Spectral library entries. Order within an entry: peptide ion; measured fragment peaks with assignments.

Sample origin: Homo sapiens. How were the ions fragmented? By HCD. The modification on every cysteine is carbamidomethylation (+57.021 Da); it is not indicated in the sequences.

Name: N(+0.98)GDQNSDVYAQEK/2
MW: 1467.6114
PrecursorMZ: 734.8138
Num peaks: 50
102.055 59 imm E
103.548 14
103.702 18
110.072 28
112.051 20
120.080 19
127.050 23
129.102 71 y1-18
136.062 26
136.075 19 imm Y
147.112 60 y1
173.056 29 b2
175.119 27
201.086 21
226.118 18
234.145 76
236.057 16
258.144 21 y2-18
276.155 32 y2
288.082 35 b3
299.072 16
305.108 32
318.182 63
345.178 19
386.205 24 y3-18
387.192 31
404.213 31 y3
448.783 18
449.191 31
475.249 89 y4
524.211 19
536.255 17
589.329 21
595.790 27
621.240 35
638.311 100 y5
682.343 21
682.803 20
737.375 27 y6
749.996 20
844.753 20
852.405 28 y7
939.433 99 y8
976.367 35 b9-18
1036.458 20 y9-17
1047.403 23 b10-18
1053.476 93 y9
1063.493 32
1081.859 19
1427.136 20
Confidence: 0.99